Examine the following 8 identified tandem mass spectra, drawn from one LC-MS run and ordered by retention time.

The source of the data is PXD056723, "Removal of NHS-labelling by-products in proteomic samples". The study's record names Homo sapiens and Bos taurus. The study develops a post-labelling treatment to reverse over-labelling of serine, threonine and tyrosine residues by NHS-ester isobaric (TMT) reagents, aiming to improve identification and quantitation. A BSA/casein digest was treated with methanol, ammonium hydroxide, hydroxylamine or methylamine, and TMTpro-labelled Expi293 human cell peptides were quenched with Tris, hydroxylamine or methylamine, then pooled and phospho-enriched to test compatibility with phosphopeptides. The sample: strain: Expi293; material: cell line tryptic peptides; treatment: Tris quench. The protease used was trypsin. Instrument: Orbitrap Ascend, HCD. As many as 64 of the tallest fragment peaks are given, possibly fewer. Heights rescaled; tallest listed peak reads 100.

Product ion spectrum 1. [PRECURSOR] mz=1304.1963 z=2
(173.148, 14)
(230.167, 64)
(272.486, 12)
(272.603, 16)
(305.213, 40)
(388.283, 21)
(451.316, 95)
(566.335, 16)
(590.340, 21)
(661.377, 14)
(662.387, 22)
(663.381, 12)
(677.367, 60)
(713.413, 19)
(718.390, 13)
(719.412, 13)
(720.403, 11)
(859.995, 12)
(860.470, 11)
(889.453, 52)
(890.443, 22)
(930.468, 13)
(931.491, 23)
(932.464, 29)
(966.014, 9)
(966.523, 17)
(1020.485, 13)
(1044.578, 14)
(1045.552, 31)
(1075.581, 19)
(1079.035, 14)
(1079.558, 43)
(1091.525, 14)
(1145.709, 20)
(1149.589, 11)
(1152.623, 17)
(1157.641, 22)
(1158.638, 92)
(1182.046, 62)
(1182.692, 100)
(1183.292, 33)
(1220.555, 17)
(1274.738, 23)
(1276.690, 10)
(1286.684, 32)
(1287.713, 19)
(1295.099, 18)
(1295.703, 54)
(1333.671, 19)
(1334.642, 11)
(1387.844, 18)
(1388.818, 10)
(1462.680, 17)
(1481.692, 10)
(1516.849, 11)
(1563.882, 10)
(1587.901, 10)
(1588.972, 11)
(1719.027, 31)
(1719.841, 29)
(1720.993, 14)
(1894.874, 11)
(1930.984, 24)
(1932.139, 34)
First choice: [Acetyl]-SDK[TMTpro]PDMAEIEK[TMTpro]FDK[TMTpro]
Confidence in the match: near certain, 99%
Interpreted peaks:
(173.148, 14) [none]
(230.167, 64) [none]
(272.486, 12) [none]
(272.603, 16) [none]
(305.213, 40) [cleaved tag]
(388.283, 21) [none]
(451.316, 95) [y1]
(566.335, 16) [y2]
(590.340, 21) [none]
(661.377, 14) [none]
(662.387, 22) [none]
(663.381, 12) [none]
(677.367, 60) [b3]
(713.413, 19) [y3]
(718.390, 13) [none]
(719.412, 13) [none]
(720.403, 11) [none]
(859.995, 12) [y9(2+)]
(860.470, 11) [none]
(889.453, 52) [b5]
(890.443, 22) [none]
(930.468, 13) [none]
(931.491, 23) [none]
(932.464, 29) [none]
(966.014, 9) [y11(2+)]
(966.523, 17) [y11(2+)+i]
(1020.485, 13) [b6]
(1044.578, 14) [none]
(1045.552, 31) [none]
(1075.581, 19) [none]
(1079.035, 14) [b13(2+)]
(1079.558, 43) [none]
(1091.525, 14) [b7]
(1145.709, 20) [y4]
(1149.589, 11) [none]
(1152.623, 17) [none]
(1157.641, 22) [none]
(1158.638, 92) [none]
(1182.046, 62) [none]
(1182.692, 100) [none]
(1183.292, 33) [none]
(1220.555, 17) [b8]
(1274.738, 23) [y5]
(1276.690, 10) [none]
(1286.684, 32) [none]
(1287.713, 19) [none]
(1295.099, 18) [none]
(1295.703, 54) [p-17(2+)]
(1333.671, 19) [b9]
(1334.642, 11) [none]
(1387.844, 18) [y6]
(1388.818, 10) [none]
(1462.680, 17) [b10]
(1481.692, 10) [none]
(1516.849, 11) [y7]
(1563.882, 10) [none]
(1587.901, 10) [y8]
(1588.972, 11) [none]
(1719.027, 31) [none]
(1719.841, 29) [none]
(1720.993, 14) [none]
(1894.874, 11) [none]
(1930.984, 24) [none]
(1932.139, 34) [none]

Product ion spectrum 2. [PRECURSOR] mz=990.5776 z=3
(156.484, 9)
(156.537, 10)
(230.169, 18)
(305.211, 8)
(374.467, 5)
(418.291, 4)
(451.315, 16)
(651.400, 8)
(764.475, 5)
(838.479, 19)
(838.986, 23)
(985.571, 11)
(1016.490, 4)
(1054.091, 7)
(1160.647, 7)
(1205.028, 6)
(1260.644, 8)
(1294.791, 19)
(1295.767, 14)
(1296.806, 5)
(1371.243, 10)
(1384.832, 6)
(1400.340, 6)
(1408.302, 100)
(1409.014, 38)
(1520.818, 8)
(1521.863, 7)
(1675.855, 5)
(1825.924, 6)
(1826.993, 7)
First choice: [TMTpro]-K[TMTpro]LELSDNRVSGGLEVLAEK[TMTpro]
Confidence in the match: very likely, 90%
Interpreted peaks:
(156.484, 9) [none]
(156.537, 10) [none]
(230.169, 18) [none]
(305.211, 8) [cleaved tag]
(374.467, 5) [none]
(418.291, 4) [none]
(451.315, 16) [y1]
(651.400, 8) [y3]
(764.475, 5) [y4]
(838.479, 19) [y13(2+)]
(838.986, 23) [y13(2+)+i]
(985.571, 11) [none]
(1016.490, 4) [none]
(1054.091, 7) [b14(2+)]
(1160.647, 7) [none]
(1205.028, 6) [none]
(1260.644, 8) [none]
(1294.791, 19) [none]
(1295.767, 14) [none]
(1296.806, 5) [none]
(1371.243, 10) [none]
(1384.832, 6) [none]
(1400.340, 6) [none]
(1408.302, 100) [none]
(1409.014, 38) [none]
(1520.818, 8) [none]
(1521.863, 7) [none]
(1675.855, 5) [none]
(1825.924, 6) [none]
(1826.993, 7) [none]

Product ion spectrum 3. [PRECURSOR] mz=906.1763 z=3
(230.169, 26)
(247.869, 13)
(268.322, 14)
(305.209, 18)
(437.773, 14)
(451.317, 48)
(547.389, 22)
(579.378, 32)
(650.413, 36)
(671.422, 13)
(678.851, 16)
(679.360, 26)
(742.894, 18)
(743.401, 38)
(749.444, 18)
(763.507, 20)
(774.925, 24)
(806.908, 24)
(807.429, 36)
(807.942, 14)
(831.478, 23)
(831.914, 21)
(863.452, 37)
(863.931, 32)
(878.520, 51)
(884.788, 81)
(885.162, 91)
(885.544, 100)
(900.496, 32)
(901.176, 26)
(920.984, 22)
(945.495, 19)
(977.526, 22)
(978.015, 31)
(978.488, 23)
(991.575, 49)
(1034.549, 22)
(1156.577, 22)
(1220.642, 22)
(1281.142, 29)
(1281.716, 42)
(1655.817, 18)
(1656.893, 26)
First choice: [TMTpro]-M[Oxidation]VLAAAGGVEHQQLLDLAQK[TMTpro]
Confidence in the match: very likely, 90%
Interpreted peaks:
(230.169, 26) [none]
(247.869, 13) [none]
(268.322, 14) [none]
(305.209, 18) [none]
(437.773, 14) [none]
(451.317, 48) [y1]
(547.389, 22) [none]
(579.378, 32) [y2]
(650.413, 36) [y3]
(671.422, 13) [none]
(678.851, 16) [none]
(679.360, 26) [none]
(742.894, 18) [b12(2+)]
(743.401, 38) [none]
(749.444, 18) [y10(2+)]
(763.507, 20) [y4]
(774.925, 24) [none]
(806.908, 24) [none]
(807.429, 36) [none]
(807.942, 14) [none]
(831.478, 23) [none]
(831.914, 21) [none]
(863.452, 37) [b14(2+)]
(863.931, 32) [none]
(878.520, 51) [y5]
(884.788, 81) [none]
(885.162, 91) [none]
(885.544, 100) [none]
(900.496, 32) [p-17(3+)]
(901.176, 26) [none]
(920.984, 22) [none]
(945.495, 19) [none]
(977.526, 22) [b16(2+)]
(978.015, 31) [none]
(978.488, 23) [none]
(991.575, 49) [b8]
(1034.549, 22) [none]
(1156.577, 22) [none]
(1220.642, 22) [none]
(1281.142, 29) [none]
(1281.716, 42) [none]
(1655.817, 18) [none]
(1656.893, 26) [none]

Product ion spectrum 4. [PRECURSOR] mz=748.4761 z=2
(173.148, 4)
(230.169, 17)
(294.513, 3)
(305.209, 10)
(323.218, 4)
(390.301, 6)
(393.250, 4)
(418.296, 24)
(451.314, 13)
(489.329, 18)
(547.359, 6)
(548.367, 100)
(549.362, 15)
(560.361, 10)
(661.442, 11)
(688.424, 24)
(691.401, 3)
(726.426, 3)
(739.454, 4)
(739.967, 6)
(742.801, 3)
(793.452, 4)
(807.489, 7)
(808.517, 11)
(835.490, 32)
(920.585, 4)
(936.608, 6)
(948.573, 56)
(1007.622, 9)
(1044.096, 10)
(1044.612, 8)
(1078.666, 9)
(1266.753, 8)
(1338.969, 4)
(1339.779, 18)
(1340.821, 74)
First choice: [TMTpro]-LAAQFIPK[TMTpro]
Confidence in the match: near certain, 99%
Interpreted peaks:
(173.148, 4) [none]
(230.169, 17) [none]
(294.513, 3) [none]
(305.209, 10) [cleaved tag]
(323.218, 4) [none]
(390.301, 6) [a1]
(393.250, 4) [none]
(418.296, 24) [b1]
(451.314, 13) [y1]
(489.329, 18) [b2]
(547.359, 6) [none]
(548.367, 100) [y2]
(549.362, 15) [none]
(560.361, 10) [b3]
(661.442, 11) [y3]
(688.424, 24) [b4]
(691.401, 3) [none]
(726.426, 3) [none]
(739.454, 4) [none]
(739.967, 6) [p-17(2+)]
(742.801, 3) [none]
(793.452, 4) [none]
(807.489, 7) [none]
(808.517, 11) [y4]
(835.490, 32) [b5]
(920.585, 4) [a6]
(936.608, 6) [none]
(948.573, 56) [b6]
(1007.622, 9) [y6]
(1044.096, 10) [none]
(1044.612, 8) [none]
(1078.666, 9) [none]
(1266.753, 8) [none]
(1338.969, 4) [none]
(1339.779, 18) [none]
(1340.821, 74) [none]

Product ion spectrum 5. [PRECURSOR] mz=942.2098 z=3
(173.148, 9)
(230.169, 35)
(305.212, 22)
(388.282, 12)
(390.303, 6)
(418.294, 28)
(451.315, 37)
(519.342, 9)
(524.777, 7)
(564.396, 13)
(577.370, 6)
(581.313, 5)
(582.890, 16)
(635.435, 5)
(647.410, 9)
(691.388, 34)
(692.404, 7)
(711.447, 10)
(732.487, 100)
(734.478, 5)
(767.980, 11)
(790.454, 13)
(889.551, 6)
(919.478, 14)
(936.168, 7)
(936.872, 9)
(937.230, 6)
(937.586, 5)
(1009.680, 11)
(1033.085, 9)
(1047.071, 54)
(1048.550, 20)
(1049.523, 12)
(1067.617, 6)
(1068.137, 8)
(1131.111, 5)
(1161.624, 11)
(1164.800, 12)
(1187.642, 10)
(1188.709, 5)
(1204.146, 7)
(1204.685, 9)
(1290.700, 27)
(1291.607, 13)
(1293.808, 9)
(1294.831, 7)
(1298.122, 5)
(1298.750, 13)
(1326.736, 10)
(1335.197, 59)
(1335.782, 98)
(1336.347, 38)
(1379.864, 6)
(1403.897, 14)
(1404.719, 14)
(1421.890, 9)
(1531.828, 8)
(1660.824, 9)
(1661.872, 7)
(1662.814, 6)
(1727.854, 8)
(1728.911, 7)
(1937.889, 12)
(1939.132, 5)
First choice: [TMTpro]-LTGDVEELEIQEK[TMTpro]PALK[TMTpro]
Confidence in the match: near certain, 99%
Interpreted peaks:
(173.148, 9) [none]
(230.169, 35) [none]
(305.212, 22) [cleaved tag]
(388.282, 12) [none]
(390.303, 6) [a1]
(418.294, 28) [b1]
(451.315, 37) [y1]
(519.342, 9) [b2]
(524.777, 7) [none]
(564.396, 13) [y2]
(577.370, 6) [none]
(581.313, 5) [none]
(582.890, 16) [y5(2+)]
(635.435, 5) [y3]
(647.410, 9) [y6(2+)]
(691.388, 34) [b4]
(692.404, 7) [none]
(711.447, 10) [y7(2+)]
(732.487, 100) [y4]
(734.478, 5) [none]
(767.980, 11) [y8(2+)]
(790.454, 13) [b5]
(889.551, 6) [none]
(919.478, 14) [none]
(936.168, 7) [none]
(936.872, 9) [none]
(937.230, 6) [none]
(937.586, 5) [none]
(1009.680, 11) [none]
(1033.085, 9) [none]
(1047.071, 54) [b13(2+)]
(1048.550, 20) [b7]
(1049.523, 12) [none]
(1067.617, 6) [y13(2+)]
(1068.137, 8) [none]
(1131.111, 5) [b15(2+)]
(1161.624, 11) [b8]
(1164.800, 12) [y5]
(1187.642, 10) [b16(2+)]
(1188.709, 5) [none]
(1204.146, 7) [none]
(1204.685, 9) [none]
(1290.700, 27) [none]
(1291.607, 13) [none]
(1293.808, 9) [y6]
(1294.831, 7) [none]
(1298.122, 5) [none]
(1298.750, 13) [none]
(1326.736, 10) [none]
(1335.197, 59) [none]
(1335.782, 98) [none]
(1336.347, 38) [none]
(1379.864, 6) [none]
(1403.897, 14) [y7-18]
(1404.719, 14) [none]
(1421.890, 9) [y7]
(1531.828, 8) [b11]
(1660.824, 9) [b12]
(1661.872, 7) [none]
(1662.814, 6) [none]
(1727.854, 8) [none]
(1728.911, 7) [none]
(1937.889, 12) [none]
(1939.132, 5) [none]

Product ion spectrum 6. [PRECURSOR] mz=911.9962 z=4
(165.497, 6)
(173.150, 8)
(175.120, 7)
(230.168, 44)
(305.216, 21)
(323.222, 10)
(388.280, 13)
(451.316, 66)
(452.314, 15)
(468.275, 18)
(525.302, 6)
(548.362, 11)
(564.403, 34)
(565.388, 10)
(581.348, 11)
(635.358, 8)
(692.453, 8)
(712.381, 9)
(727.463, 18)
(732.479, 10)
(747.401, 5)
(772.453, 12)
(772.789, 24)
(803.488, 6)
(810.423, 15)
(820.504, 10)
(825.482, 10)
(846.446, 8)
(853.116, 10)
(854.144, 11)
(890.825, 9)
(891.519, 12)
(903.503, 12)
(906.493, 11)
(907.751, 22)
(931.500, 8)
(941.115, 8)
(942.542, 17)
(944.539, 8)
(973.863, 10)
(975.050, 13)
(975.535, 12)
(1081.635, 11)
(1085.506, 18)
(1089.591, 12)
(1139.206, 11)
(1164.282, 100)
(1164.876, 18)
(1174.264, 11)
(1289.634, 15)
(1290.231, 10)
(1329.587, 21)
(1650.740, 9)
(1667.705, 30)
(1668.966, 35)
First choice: [TMTpro]-YLMEEDEDAYK[TMTpro]K[TMTpro]QFSQYIK[TMTpro]
Confidence in the match: very likely, 90%
Interpreted peaks:
(165.497, 6) [none]
(173.150, 8) [none]
(175.120, 7) [none]
(230.168, 44) [none]
(305.216, 21) [none]
(323.222, 10) [none]
(388.280, 13) [none]
(451.316, 66) [y1]
(452.314, 15) [none]
(468.275, 18) [b1]
(525.302, 6) [none]
(548.362, 11) [none]
(564.403, 34) [y2]
(565.388, 10) [none]
(581.348, 11) [b2]
(635.358, 8) [none]
(692.453, 8) [none]
(712.381, 9) [none]
(727.463, 18) [y3]
(732.479, 10) [none]
(747.401, 5) [none]
(772.453, 12) [none]
(772.789, 24) [y11(3+)]
(803.488, 6) [none]
(810.423, 15) [none]
(820.504, 10) [none]
(825.482, 10) [y8(2+)]
(846.446, 8) [none]
(853.116, 10) [none]
(854.144, 11) [y13(3+)]
(890.825, 9) [none]
(891.519, 12) [none]
(903.503, 12) [none]
(906.493, 11) [none]
(907.751, 22) [p-17(4+)]
(931.500, 8) [none]
(941.115, 8) [none]
(942.542, 17) [y5]
(944.539, 8) [none]
(973.863, 10) [none]
(975.050, 13) [none]
(975.535, 12) [none]
(1081.635, 11) [none]
(1085.506, 18) [b6]
(1089.591, 12) [none]
(1139.206, 11) [none]
(1164.282, 100) [none]
(1164.876, 18) [none]
(1174.264, 11) [none]
(1289.634, 15) [none]
(1290.231, 10) [none]
(1329.587, 21) [b8]
(1650.740, 9) [none]
(1667.705, 30) [none]
(1668.966, 35) [none]

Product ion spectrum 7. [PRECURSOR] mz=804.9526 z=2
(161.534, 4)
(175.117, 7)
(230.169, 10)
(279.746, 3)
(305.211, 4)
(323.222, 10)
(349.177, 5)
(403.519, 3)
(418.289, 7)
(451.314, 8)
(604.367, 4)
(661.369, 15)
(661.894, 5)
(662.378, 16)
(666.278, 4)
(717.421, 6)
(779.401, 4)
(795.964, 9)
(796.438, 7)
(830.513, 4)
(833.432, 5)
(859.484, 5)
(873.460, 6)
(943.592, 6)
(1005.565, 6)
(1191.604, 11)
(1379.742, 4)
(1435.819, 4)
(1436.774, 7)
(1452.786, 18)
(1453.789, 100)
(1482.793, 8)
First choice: [TMTpro]-LGELILTSESSR
Confidence in the match: very likely, 90%
Interpreted peaks:
(161.534, 4) [none]
(175.117, 7) [y1]
(230.169, 10) [none]
(279.746, 3) [none]
(305.211, 4) [cleaved tag]
(323.222, 10) [none]
(349.177, 5) [y3]
(403.519, 3) [none]
(418.289, 7) [none]
(451.314, 8) [none]
(604.367, 4) [b3]
(661.369, 15) [none]
(661.894, 5) [none]
(662.378, 16) [none]
(666.278, 4) [none]
(717.421, 6) [none]
(779.401, 4) [y7]
(795.964, 9) [p-18(2+)]
(796.438, 7) [p-17(2+)]
(830.513, 4) [none]
(833.432, 5) [none]
(859.484, 5) [none]
(873.460, 6) [none]
(943.592, 6) [none]
(1005.565, 6) [y9]
(1191.604, 11) [y11]
(1379.742, 4) [none]
(1435.819, 4) [none]
(1436.774, 7) [none]
(1452.786, 18) [none]
(1453.789, 100) [none]
(1482.793, 8) [none]

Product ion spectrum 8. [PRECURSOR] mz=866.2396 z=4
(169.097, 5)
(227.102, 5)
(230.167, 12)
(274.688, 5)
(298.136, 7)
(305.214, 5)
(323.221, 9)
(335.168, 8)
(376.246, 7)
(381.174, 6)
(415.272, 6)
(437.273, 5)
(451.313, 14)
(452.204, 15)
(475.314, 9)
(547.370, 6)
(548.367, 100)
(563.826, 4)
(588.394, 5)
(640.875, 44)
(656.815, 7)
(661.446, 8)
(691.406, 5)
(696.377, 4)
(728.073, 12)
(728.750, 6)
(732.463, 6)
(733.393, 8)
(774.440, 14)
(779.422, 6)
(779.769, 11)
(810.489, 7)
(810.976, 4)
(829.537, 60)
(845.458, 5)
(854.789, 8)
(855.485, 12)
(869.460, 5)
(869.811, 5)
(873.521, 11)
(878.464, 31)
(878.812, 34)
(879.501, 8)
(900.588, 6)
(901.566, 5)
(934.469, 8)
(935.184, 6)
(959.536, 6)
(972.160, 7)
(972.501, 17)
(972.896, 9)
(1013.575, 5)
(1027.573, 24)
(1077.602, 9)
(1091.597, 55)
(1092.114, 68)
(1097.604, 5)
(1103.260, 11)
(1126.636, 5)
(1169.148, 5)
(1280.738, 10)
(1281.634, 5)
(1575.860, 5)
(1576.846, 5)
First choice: [TMTpro]-AVLGEVVLYSGARPLSHQPGPEAPALPK[TMTpro]
Confidence in the match: very likely, 90%
Interpreted peaks:
(169.097, 5) [int. AP]
(227.102, 5) [int. PE]
(230.167, 12) [none]
(274.688, 5) [y2(2+)]
(298.136, 7) [int. PEA]
(305.214, 5) [none]
(323.221, 9) [none]
(335.168, 8) [none]
(376.246, 7) [b1]
(381.174, 6) [int. PGPE]
(415.272, 6) [y5(2+)]
(437.273, 5) [none]
(451.313, 14) [y1]
(452.204, 15) [none]
(475.314, 9) [b2]
(547.370, 6) [none]
(548.367, 100) [y2]
(563.826, 4) [y8(2+)]
(588.394, 5) [b3]
(640.875, 44) [y10(2+)]
(656.815, 7) [none]
(661.446, 8) [y3]
(691.406, 5) [none]
(696.377, 4) [y11-17(2+)]
(728.073, 12) [b18(3+)]
(728.750, 6) [none]
(732.463, 6) [none]
(733.393, 8) [none]
(774.440, 14) [none]
(779.422, 6) [b20(3+)]
(779.769, 11) [none]
(810.489, 7) [none]
(810.976, 4) [none]
(829.537, 60) [y5]
(845.458, 5) [none]
(854.789, 8) [b22(3+)]
(855.485, 12) [none]
(869.460, 5) [none]
(869.811, 5) [none]
(873.521, 11) [b6]
(878.464, 31) [b23(3+)]
(878.812, 34) [none]
(879.501, 8) [none]
(900.588, 6) [y6]
(901.566, 5) [none]
(934.469, 8) [none]
(935.184, 6) [none]
(959.536, 6) [none]
(972.160, 7) [none]
(972.501, 17) [none]
(972.896, 9) [none]
(1013.575, 5) [none]
(1027.573, 24) [b17(2+)]
(1077.602, 9) [none]
(1091.597, 55) [b18(2+)]
(1092.114, 68) [none]
(1097.604, 5) [none]
(1103.260, 11) [none]
(1126.636, 5) [none]
(1169.148, 5) [none]
(1280.738, 10) [y10]
(1281.634, 5) [none]
(1575.860, 5) [none]
(1576.846, 5) [none]